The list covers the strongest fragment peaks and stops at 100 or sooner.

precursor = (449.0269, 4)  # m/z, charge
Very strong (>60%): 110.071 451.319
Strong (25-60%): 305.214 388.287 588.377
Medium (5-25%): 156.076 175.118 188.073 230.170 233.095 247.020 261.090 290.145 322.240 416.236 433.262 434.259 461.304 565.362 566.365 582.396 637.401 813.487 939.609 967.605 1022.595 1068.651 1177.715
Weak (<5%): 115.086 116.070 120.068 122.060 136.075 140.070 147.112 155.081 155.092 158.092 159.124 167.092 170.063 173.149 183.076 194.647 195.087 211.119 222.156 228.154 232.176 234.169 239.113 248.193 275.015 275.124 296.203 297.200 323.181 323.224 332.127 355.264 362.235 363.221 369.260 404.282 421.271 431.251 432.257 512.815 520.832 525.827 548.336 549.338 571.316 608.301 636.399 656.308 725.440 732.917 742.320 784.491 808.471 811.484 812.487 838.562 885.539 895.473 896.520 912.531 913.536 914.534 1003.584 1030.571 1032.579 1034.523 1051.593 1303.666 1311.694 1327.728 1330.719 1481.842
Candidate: [TMTpro]-K[TMTpro]TETHHK[TMTpro]
ID confidence: 0.99
Elemental formula: C61[13C]21H136N16[15N]6O21
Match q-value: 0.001
From protein: Histone H2A type 1-K (H2ac15, Q8CGP7)
Organism: Mus musculus
Neutral mass: 1792.078 Da
Peak labels: 451.32 y1, 588.38 y2, 725.44 y3, 363.22 y3^2, 369.26 b1^2, 838.56 b2, 967.61 b3, 1068.65 b4, 808.47 y4-H2O, 525.83 b4-H2O^2, 939.61 a3, 110.07 imm. H, 305.21 tag ion

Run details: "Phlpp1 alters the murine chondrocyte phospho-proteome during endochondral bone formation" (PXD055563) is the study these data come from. Material from Mus musculus was analysed. Recorded for this sample: material: chondrocytes; extract: total protein (unenriched); fraction: 12. Proteins were subjected to digestion with trypsin. Note that the instrument was Orbitrap Fusion Lumos.